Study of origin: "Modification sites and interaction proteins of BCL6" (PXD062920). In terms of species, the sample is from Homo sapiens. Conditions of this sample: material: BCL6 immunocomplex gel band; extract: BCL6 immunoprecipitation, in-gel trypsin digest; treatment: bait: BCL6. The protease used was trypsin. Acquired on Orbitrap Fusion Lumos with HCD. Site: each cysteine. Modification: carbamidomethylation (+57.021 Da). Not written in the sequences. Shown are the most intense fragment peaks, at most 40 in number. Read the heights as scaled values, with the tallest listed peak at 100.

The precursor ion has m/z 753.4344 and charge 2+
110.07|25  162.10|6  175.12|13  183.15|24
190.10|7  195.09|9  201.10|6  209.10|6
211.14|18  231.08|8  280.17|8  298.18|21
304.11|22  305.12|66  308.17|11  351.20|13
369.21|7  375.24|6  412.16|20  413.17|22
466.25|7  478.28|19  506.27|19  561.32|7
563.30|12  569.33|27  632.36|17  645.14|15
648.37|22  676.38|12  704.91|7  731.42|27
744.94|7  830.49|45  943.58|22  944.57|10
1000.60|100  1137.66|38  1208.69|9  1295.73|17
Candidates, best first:
#1 PLSAHGIVVAWLSR, probability 99%
Mods: none
Chemical formula: C70H112N20O17
Error: +1.9 ppm
Matched intensity: 74%
Cleavages seen: 12 of 13
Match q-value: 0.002
Measured neutral mass: 1504.854 Da
Termini: one end was not made by the enzyme
Order taken from the database: L12-S13
What each peak is:
110.07|25 [imm. H]  162.10|6 [none]  175.12|13 [y1+]  183.15|24 [a2+]
190.10|7 [none]  195.09|9 [internal HG]  201.10|6 [none]  209.10|6 [internal AH]
211.14|18 [b2+]  231.08|8 [none]  280.17|8 [b3-H2O+]  298.18|21 [b3+]
304.11|22 [none]  305.12|66 [none]  308.17|11 [internal HGI]  351.20|13 [b4-H2O+]
369.21|7 [b4+]  375.24|6 [y3+]  412.16|20 [none]  413.17|22 [none]
466.25|7 [none]  478.28|19 [a5+]  506.27|19 [b5+]  561.32|7 [y4+]
563.30|12 [b6+]  569.33|27 [y10++]  632.36|17 [y5+]  645.14|15 [none]
648.37|22 [y12++]  676.38|12 [b7+]  704.91|7 [y13++]  731.42|27 [y6+]
744.94|7 [none]  830.49|45 [y7+]  943.58|22 [y8+]  944.57|10 [none]
1000.60|100 [y9+]  1137.66|38 [y10+]  1208.69|9 [y11+]  1295.73|17 [y12+]